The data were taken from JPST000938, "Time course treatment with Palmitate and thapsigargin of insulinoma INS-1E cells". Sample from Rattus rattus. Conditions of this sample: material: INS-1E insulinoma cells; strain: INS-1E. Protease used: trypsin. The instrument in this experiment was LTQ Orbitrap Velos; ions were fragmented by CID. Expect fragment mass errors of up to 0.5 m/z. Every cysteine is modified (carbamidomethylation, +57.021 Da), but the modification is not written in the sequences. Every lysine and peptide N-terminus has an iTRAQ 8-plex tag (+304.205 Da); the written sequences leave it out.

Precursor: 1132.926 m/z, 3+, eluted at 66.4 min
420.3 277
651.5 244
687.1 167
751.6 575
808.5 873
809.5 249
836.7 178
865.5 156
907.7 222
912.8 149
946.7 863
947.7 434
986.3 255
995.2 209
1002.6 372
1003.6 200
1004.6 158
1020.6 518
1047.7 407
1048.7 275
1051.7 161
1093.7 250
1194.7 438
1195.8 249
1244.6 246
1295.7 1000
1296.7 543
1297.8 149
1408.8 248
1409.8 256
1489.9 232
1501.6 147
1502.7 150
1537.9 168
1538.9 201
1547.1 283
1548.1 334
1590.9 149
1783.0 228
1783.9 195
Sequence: DLCDGHLEGAEIGSTEITFTPEKIR
Conf.: confident, 99%
Bonds covered: 15 of 24
Observed mass: 3395.756 Da
Order not shown by the fragments: L2-G5, L7-E8, S14-T15, P21-R25
What each peak is: 946.7 y5, 1047.7 y6, 1194.7 y7, 1408.8 y9, 1537.9 y10, 1783.0 y13, 420.3 b1, 865.5 b5, 1002.6 b6, 1244.6 b8, 651.5 b9²⁺, 687.1 b10²⁺, 1501.6 b11, 751.6 b11²⁺, 836.7 b13²⁺, 995.2 b16²⁺, 1051.7 b17²⁺, 986.3 b16-H2O²⁺, 947.7 y5 iso1, 1003.6 b6 iso1, 1195.8 y7 iso1, 1409.8 y9 iso1, 1502.7 b11 iso1, 1538.9 y10 iso1, 1783.9 y13 iso1